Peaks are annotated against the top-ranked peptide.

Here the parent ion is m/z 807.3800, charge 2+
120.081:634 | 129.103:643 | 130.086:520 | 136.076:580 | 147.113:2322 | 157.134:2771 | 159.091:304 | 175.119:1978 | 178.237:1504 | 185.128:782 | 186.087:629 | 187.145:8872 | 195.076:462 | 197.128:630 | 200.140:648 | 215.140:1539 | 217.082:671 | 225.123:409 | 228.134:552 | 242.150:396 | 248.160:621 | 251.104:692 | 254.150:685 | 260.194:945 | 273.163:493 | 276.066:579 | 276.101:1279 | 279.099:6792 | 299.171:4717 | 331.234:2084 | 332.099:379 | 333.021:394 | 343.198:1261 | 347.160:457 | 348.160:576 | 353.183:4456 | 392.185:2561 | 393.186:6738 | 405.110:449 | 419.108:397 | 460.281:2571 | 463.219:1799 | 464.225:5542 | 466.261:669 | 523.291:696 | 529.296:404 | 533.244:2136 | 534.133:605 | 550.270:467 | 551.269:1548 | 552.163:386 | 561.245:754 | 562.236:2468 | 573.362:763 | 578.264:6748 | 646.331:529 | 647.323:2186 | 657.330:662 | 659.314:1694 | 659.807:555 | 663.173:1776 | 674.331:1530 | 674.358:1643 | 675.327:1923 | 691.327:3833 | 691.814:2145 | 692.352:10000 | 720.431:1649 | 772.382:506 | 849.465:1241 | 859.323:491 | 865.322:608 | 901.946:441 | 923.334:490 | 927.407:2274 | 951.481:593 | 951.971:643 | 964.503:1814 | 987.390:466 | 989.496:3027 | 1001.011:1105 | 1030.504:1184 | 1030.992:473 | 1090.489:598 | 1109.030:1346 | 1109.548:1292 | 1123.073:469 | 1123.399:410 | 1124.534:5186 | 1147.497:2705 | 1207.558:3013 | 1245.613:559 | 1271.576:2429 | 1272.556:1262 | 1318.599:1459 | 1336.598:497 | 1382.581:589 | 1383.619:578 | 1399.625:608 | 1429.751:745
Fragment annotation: {"120.081": "immonium F", "129.103": "y1-H2O", "130.086": "y1-NH3", "147.113": "y1", "187.145": "a2", "197.128": "b2-H2O", "215.140": "b2", "260.194": "y2", "331.234": "y3", "343.198": "b3", "405.110": "C[+57.0215]DE internal", "460.281": "y4", "573.362": "y5", "691.814": "y11-NH3^2+", "720.431": "y6", "849.465": "y7", "964.503": "y8", "1090.489": "b9-CH4SO", "1124.534": "y9", "1271.576": "y10", "1382.581": "y11-NH3", "1399.625": "y11"}
Potential peptides:
1. TIQM[+15.9949]C[+57.0215]DEFIEAIK [99%]
PTMs: oxidation on M4 and carbamidomethylation on C5
Formula: C69H112N16O24S2
Calculated mass: 1612.7477 Da
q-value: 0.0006
Taxon: Trichoplusia ni

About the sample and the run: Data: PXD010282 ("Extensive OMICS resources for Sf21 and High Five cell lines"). Organisms in this study: Spodoptera frugiperda and Trichoplusia ni. The enzyme used for digestion was trypsin. Fragment m/z values are singly charged equivalents where a charge could be assigned, and as recorded otherwise.